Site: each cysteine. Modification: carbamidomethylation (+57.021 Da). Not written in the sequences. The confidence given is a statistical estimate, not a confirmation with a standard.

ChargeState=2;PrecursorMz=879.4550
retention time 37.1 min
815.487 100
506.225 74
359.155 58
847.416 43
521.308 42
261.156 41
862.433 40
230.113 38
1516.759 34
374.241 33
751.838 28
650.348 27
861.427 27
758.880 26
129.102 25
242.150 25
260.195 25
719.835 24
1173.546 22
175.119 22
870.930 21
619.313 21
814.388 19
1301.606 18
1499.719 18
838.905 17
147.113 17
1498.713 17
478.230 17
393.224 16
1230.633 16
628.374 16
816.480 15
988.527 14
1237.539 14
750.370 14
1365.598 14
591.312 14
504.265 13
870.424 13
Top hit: IQTGQNQELNKEDLK
Probability correct: 0.90
Monoisotopic mass: 1756.8955 Da; Mass error: -0.1 ppm; Share of listed intensity explained: 25%; Cleavages seen: 6 of 14; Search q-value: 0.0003; From protein: TonB-dependent receptor domain protein (PBR_1931, D8DWA3); Location: 114-128; Organism: Segatella baroniae; Neutral mass: 1756.895 Da
Explained peaks:
m/z 147.113: y1 +K
m/z 260.195: y2 +L
m/z 504.265: y4 +ED
m/z 988.527: y8
m/z 1230.633: y10 +NQ
m/z 1516.759: y13 +TGQ
m/z 758.880: y13^2
m/z 242.150: b2 +IQ
m/z 1498.713: b13
m/z 129.102: y1-18
m/z 1499.719: y13-17
m/z 750.370: y13-17^2
m/z 619.313: b11-17^2

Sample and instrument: This one is from Segatella baroniae B14. Recorded for this sample: strain: B14; material: cells; medium: M2-B. Digest: trypsin. Setup: Q Exactive HF, HCD.